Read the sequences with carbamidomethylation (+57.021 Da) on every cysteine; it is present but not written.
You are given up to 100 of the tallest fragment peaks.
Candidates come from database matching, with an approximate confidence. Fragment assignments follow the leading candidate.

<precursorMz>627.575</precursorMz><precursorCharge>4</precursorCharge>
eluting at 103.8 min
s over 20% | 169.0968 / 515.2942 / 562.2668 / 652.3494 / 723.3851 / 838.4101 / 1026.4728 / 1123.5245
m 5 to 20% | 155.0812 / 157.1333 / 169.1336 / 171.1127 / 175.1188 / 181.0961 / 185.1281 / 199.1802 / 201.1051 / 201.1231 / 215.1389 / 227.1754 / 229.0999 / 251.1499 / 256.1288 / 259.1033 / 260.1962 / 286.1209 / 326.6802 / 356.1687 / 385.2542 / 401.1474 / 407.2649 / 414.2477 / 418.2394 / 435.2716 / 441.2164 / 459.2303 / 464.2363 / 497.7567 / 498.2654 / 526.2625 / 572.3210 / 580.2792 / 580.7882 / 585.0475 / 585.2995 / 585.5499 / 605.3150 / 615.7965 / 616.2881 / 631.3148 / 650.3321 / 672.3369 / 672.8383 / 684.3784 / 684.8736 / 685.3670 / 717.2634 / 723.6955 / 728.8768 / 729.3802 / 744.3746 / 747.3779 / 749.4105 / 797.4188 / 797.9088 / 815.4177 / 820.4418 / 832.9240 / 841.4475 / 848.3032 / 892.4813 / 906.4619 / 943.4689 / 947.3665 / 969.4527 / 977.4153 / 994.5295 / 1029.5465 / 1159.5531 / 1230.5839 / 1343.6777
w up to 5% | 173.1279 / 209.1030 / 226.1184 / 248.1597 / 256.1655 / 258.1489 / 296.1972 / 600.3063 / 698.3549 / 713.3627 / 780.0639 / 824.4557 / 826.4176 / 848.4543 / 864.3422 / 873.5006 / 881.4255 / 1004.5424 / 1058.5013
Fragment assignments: y5 515.2942, y6 652.3494, y22++++ M+1 585.2995, y20+++ 723.6955, y1 175.1188, y22++++ M+2 585.5499, y12++ M+1 672.8383, b2 171.1127, y12++ 672.3369, y22++++ 585.0475, y11++ 615.7965, y5-NH3 498.2654, y8 943.4689, b11++ 526.2625, y7 815.4177, y11 1230.5839, y21+++ 747.3779, y10++ 580.2792, y15++ 832.9240, y13++ M+1 729.3802, y12 1343.6777, y6++ 326.6802, y14++ 797.4188, PAS internal 256.1288, y10 1159.5531, SGN internal 259.1033, AHLL internal 435.2716, FAH internal 356.1687, y16++ 906.4619, y4 418.2394, y13++ 728.8768, b9-NH3 826.4176, y5++ 258.1489, y9 1058.5013
Proposed peptide: AVPASGNVFAHLLATDQYHPAATR
Confidence: 99%
Lower-ranked matches: none in contention
Elemental formula: C112H171N33O33; Intensity explained: 35%; Bond coverage: 17 of 23; Protein: Sarcosine oxidase subunit beta (SPO1744, Q5LSM3); Taxon: Ruegeria pomeroyi; Observed mass: 2506.271 Da; Residues whose order the peaks leave open: A1-V2, S5-V8, A21-T23
Likely also present: MPGMDGMQFLK (2+, m/z 627.79): b2 229.0999, y2 260.1962, b3 286.1209, y3 407.2649, y6 723.3851, y7 838.4101, b8 848.3032, y8 969.4527, y9 1026.4728, y10 1123.5245

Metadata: Organisms in this study: Alteromonas macleodii and Ruegeria pomeroyi DSS-3. Sample details: strain: DSS-3; material: cells; medium: acetate. The digesting enzyme was trypsin. MS used: Orbitrap Fusion.